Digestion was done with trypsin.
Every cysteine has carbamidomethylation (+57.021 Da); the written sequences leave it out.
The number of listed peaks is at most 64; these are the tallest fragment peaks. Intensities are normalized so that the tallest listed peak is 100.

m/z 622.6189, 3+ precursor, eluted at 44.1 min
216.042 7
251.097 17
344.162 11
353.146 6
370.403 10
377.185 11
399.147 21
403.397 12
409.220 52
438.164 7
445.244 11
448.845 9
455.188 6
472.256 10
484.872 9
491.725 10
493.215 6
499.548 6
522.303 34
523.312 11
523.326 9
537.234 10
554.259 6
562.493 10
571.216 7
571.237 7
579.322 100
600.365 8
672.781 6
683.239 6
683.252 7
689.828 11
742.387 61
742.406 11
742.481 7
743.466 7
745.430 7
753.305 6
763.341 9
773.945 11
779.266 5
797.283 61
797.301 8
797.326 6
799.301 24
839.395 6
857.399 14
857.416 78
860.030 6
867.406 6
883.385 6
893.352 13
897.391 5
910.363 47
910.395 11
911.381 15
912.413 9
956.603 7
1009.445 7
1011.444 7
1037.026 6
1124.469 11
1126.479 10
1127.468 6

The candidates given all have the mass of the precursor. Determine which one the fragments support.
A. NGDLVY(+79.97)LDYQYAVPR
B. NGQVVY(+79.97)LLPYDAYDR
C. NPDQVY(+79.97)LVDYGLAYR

It is C, NPDQVY(+79.97)LVDYGLAYR.

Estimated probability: 0.99
Identified fragments:
| m/z | ion |
|---|---|
| 409.220 | y3 |
| 522.303 | y4 |
| 579.322 | y5 |
| 742.387 | y6 |
| 857.416 | y7 |
| 455.188 | b4 |
| 554.259 | b5 |
| 797.283 | b6 |
| 910.363 | b7 |
| 1009.445 | b8 |
| 1124.469 | b9 |
| 839.395 | y7-H2O |
| 867.406 | y14-H2O^2+ |
| 438.164 | b4-NH3 |
| 537.234 | b5-NH3 |
| 779.266 | b6-H2O |
| 893.352 | b7-NH3 |
| 571.216 | Y(+79.97)LVD internal |
| 683.239 | PDQVY(+79.97) internal |
| 216.042 | imm Y(ph) |